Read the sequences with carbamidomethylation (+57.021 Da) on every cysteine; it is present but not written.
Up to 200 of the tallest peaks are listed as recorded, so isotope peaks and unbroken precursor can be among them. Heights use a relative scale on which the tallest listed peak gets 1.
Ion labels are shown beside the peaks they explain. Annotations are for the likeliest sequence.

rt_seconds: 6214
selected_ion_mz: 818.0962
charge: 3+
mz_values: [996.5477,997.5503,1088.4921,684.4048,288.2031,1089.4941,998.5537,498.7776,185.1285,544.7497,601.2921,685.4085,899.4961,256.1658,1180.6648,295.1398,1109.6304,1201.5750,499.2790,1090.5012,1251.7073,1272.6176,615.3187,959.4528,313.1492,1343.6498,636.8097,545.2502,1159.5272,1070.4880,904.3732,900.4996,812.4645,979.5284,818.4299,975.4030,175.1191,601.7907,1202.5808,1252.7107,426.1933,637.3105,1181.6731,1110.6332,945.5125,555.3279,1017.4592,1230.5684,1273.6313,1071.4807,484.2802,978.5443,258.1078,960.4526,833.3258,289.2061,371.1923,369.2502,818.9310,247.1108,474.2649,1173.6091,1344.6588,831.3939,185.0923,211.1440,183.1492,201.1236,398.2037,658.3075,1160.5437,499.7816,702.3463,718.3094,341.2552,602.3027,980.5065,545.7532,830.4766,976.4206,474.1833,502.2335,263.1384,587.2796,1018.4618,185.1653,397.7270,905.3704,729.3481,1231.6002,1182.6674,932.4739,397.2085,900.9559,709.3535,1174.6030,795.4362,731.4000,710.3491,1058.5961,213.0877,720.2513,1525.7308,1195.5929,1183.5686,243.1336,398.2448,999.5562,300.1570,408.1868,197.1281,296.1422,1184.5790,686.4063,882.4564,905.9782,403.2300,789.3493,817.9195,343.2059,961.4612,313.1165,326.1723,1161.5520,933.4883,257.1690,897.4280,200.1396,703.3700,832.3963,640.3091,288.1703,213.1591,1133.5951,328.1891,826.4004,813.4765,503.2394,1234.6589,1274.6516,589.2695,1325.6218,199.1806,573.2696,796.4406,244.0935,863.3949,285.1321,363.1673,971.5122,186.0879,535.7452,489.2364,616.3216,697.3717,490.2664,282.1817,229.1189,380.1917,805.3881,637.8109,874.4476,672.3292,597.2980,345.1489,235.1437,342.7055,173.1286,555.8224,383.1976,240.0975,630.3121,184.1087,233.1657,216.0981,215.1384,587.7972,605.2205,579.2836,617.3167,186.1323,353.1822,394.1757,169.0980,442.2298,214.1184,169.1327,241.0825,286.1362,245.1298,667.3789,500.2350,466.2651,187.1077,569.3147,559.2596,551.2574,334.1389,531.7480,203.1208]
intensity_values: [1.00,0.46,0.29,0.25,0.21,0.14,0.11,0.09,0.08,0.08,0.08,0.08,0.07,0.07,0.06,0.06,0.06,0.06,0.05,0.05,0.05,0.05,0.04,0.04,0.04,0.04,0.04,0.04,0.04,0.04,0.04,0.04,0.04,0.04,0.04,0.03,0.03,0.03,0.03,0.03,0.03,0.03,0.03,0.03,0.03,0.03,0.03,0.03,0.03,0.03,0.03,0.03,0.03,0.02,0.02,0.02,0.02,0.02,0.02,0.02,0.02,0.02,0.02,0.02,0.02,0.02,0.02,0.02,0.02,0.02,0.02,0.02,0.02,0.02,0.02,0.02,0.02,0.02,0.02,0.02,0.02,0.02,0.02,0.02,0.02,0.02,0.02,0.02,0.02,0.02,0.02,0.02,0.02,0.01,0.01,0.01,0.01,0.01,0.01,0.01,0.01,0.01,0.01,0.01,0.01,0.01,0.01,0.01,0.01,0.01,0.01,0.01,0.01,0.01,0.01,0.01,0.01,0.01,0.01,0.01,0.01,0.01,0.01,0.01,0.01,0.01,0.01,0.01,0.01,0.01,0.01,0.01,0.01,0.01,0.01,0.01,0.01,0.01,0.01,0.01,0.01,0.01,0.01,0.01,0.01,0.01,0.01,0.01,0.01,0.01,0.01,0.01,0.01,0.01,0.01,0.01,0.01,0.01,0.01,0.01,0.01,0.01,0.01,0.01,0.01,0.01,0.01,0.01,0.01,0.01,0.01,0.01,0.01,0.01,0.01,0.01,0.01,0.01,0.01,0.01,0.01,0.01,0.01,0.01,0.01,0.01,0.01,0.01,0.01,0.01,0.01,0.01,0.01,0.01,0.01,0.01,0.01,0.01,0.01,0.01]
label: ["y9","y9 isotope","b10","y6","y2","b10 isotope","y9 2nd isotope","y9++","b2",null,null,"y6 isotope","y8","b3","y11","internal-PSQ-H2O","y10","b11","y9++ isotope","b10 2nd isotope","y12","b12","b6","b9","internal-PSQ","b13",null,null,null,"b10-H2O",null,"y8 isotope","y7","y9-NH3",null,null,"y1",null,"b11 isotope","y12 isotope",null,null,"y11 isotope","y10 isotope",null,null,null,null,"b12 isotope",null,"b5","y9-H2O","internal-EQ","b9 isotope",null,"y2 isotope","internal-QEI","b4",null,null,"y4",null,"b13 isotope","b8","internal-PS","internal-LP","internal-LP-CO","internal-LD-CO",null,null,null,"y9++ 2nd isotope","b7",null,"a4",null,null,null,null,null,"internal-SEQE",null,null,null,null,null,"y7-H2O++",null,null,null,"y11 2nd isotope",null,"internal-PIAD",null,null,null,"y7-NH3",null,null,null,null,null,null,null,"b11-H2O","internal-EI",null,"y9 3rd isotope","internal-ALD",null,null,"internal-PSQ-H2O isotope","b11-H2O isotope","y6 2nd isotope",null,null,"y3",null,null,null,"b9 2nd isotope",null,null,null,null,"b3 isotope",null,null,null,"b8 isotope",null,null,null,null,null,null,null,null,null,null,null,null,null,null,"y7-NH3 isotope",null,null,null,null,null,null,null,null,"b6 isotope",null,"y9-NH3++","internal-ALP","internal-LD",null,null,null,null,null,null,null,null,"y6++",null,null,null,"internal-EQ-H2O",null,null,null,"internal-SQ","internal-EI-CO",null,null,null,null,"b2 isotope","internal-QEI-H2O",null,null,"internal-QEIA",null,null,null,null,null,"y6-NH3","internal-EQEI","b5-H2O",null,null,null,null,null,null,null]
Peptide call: LAALDMSEQEIAALPSQPIADLR [0.99]
Modified residues: none
Calculated monoisotopic mass: 2451.2679 Da
Matched intensity: 74%
Backbone bonds with an ion: 20 of 22
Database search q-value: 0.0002
Protein match: Efflux RND transporter periplasmic adaptor subunit (F7D13_09160, A0ABX6EII6)

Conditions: The sample analysed here came from Methylocystis hydrogenophila. Sample conditions: strain: SC2; material: cells. Proteolysis was carried out with trypsin. Acquisition instrument: Q Exactive.